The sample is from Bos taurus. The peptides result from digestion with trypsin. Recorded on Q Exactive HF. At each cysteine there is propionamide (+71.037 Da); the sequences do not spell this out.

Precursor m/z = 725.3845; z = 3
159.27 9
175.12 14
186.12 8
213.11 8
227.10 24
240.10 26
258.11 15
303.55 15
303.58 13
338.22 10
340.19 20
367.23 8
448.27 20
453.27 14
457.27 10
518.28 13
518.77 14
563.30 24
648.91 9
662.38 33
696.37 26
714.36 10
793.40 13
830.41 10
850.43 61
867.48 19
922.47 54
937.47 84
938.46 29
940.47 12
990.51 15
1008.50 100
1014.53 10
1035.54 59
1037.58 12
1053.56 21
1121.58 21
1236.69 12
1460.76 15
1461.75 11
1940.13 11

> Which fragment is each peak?
448.27: y4
563.30: y5
662.38: y6
793.40: y7
850.43: y8
937.47: y9
1008.50: y10
1121.58: y11
1460.76: y14
258.11: b2
714.36: b7
940.47: b9
1053.56: b10
1014.53: b20++
990.51: y10-H2O
240.10: b2-H2O
696.37: b7-H2O
922.47: b9-H2O
1035.54: b10-H2O
518.28: b10-H2O++
518.77: b10-NH3++
186.12: int(GK)
227.10: int(PE)
340.19: int(IPE)
453.27: int(IPEL)

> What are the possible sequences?
  EQTGGKIPELLASGMVDSLTK [near certain]